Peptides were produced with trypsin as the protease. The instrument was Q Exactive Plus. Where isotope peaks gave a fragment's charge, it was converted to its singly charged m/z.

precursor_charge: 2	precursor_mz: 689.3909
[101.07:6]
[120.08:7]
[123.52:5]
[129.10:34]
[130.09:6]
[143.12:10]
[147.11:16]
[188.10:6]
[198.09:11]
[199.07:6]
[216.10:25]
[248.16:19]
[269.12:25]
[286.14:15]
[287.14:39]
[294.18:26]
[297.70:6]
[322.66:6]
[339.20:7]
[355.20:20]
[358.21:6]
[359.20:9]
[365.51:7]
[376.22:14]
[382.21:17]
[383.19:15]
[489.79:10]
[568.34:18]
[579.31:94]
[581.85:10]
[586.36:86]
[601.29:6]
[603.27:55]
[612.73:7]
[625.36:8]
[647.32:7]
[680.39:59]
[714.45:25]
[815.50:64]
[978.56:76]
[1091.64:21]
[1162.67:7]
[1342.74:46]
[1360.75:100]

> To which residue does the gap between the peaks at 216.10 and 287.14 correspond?
gap=71.04; residue=alanine (A); residue mass=71.04

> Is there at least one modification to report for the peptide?
No, none.

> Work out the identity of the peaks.
mz,ion
147.11,y1
248.16,y2
376.22,y3
586.36,y5
714.45,y6
815.50,y7
978.56,y8
489.79,y8^2+
1091.64,y9
581.85,y10^2+
625.36,y11^2+
216.10,b2
287.14,b3
129.10,y1-18
130.09,y1-17
358.21,y3-18
359.20,y3-17
568.34,y5-18
198.09,b2-18
199.07,b2-17
269.12,b3-18
382.21,b4-18
383.19,b4-17
101.07,a1
188.10,a2
680.39,parent-18^2+
339.20,int. PIQ

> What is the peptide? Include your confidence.
QSALYTKPIQTK 0.99

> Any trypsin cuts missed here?
The peptide contains none.

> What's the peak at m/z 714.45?
m/z 714.45 represents y6, namely the last 6 residues (KPIQTK), charge 1+.

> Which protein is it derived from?
beta-N-acetylhexosaminidase (SAMN05444388_102368, A0A1M5J3F4), residues 560 to 571.

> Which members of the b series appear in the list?
b2 and b3.